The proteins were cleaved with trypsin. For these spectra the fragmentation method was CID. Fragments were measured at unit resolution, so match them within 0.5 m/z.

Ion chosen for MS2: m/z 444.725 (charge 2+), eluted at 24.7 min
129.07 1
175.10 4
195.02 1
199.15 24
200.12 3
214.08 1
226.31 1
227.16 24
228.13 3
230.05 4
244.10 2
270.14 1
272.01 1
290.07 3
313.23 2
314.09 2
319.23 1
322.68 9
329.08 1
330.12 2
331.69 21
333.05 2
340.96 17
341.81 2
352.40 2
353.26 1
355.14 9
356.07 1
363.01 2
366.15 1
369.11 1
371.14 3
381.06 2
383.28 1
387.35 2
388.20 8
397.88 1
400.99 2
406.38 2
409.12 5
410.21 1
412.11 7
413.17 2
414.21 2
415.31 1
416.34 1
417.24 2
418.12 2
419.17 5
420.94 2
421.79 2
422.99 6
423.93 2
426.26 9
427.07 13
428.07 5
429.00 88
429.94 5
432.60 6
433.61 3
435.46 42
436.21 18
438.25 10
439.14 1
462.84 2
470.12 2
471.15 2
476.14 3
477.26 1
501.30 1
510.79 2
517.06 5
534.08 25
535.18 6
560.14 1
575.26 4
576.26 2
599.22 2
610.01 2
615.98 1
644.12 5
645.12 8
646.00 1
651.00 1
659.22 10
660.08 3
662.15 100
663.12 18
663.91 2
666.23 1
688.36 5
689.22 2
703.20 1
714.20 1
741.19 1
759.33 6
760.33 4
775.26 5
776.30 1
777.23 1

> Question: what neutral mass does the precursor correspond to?
Neutral mass = 2 × (m/z − 1.00728) = 887.435 Da.

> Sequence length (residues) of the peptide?
Number of residues: 7.

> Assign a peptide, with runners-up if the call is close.
LLQDEDR, confident, 99%

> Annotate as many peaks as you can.
- 175.10: y(1)
- 290.07: y(2)
- 419.17: y(3)
- 534.08: y(4)
- 662.15: y(5)
- 331.69: y(5)++
- 775.26: y(6)
- 227.16: b(2)
- 355.14: b(3)
- 470.12: b(4)
- 599.22: b(5)
- 400.99: y(3)-H2O
- 517.06: y(4)-NH3
- 644.12: y(5)-H2O
- 645.12: y(5)-NH3
- 322.68: y(5)-H2O++
- 199.15: a(2)
- 435.46: parent-H2O++
- 356.07: b(3) isotope
- 535.18: y(4) isotope
- 646.00: y(5)-NH3 isotope
- 663.12: y(5) isotope
- 776.30: y(6) isotope

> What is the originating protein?
Glycine betaine/proline betaine transport system ATP-binding protein ProV (proV, P14175), residues 302 to 308.

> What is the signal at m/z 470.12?
m/z 470.12 is b(4): the first 4 residues (LLQD), charge 1+.

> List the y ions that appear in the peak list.
y1, y2, y3, y4, y5 and y6.

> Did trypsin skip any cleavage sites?
It has none.